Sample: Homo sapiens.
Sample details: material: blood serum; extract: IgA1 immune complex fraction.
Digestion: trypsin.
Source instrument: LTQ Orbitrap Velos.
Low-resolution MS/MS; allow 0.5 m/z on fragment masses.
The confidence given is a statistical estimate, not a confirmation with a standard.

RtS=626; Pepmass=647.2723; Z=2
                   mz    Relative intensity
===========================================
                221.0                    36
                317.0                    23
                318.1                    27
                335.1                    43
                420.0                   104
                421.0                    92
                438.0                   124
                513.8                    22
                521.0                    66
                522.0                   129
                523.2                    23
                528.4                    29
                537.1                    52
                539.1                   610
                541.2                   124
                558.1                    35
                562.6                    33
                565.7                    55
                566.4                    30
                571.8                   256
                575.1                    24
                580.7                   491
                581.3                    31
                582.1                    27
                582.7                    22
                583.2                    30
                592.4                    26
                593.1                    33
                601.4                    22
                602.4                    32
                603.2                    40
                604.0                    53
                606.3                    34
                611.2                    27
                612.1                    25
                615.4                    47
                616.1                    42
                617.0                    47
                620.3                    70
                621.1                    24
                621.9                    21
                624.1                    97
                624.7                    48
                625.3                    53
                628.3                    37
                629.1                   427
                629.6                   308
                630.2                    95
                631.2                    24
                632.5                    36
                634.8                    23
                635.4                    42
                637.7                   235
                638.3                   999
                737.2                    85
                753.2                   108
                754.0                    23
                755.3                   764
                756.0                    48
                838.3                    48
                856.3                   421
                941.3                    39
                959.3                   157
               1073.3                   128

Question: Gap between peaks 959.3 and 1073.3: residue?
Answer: The gap amounts to 114.0; the matching residue is asparagine (N) at residue mass 114.0.

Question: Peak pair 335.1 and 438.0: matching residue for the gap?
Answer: A gap of 102.9 fits cysteine (C), residue mass 103.0.

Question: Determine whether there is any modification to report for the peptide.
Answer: No, nothing to report.

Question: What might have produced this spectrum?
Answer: SHSTQTLTCNSD
Confidence: confident

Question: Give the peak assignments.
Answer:
y2 221.0
y3-H2O 317.0
y3 335.1
y4-H2O 420.0
y4 438.0
y5-H2O 521.0
y5-NH3 522.0
y5 539.1
b5 541.2
b11-H2O++ 571.8
b11++ 580.7
b6-H2O 624.1
precursor-H2O++ 638.3
b7-H2O 737.2
y7 753.2
y7 13C 754.0
b7 755.3
b8-H2O 838.3
b8 856.3
b9-H2O 941.3
b9 959.3
b10 1073.3

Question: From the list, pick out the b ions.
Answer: b5, b7, b8, b9, b10 and b11.

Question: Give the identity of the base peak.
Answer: m/z 638.3 is identified as precursor-H2O++, representing the whole peptide after loss of water.

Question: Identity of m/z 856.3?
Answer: The ion at m/z 856.3 is b8, corresponding to the first 8 residues (SHSTQTLT), charge 1+.